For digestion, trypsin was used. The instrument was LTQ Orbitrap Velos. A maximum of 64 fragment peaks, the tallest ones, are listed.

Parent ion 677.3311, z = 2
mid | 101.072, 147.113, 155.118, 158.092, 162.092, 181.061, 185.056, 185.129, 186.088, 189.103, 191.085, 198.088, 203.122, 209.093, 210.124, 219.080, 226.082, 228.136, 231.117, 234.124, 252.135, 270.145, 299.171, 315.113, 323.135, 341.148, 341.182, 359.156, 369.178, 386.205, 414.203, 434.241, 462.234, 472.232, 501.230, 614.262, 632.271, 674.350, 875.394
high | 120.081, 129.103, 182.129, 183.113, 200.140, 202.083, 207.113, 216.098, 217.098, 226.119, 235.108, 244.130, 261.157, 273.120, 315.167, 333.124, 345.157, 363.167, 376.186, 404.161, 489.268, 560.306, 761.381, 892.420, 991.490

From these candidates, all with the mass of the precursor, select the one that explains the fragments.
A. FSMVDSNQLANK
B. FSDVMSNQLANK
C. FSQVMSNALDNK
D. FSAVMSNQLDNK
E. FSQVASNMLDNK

Choice C, FSQVMSNALDNK. For the b and y ions, the match counts are 3 for A, 3 for B, 12 for C, 5 for D and 9 for E.

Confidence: 99%
Explained peaks:
Imm-Q	101.07
Imm-F	120.08
y1-H2O	129.10
y1	147.11
int NA-CO	158.09
int AL	185.13
int NA	186.09
int MS-CO	191.09
int SQ-H2O	198.09
int QV-CO	200.14
int SN	202.08
int VM-CO	203.12
a2	207.11
int SQ	216.10
b2-H2O	217.10
int MS	219.08
int QV	228.14
int VM	231.12
b2	235.11
y2-NH3	244.13
y2	261.16
int SNA	273.12
int NAL	299.17
int MSN-H2O	315.11
int SQV	315.17
int MSN	333.12
b3-H2O	345.16
y3-NH3	359.16
b3	363.17
y3	376.19
int SNAL	386.21
int MSNA	404.16
a4	434.24
b4	462.23
y4	489.27
y5	560.31
y6	674.35
y7	761.38
y8-NH3	875.39
y8	892.42
y9	991.49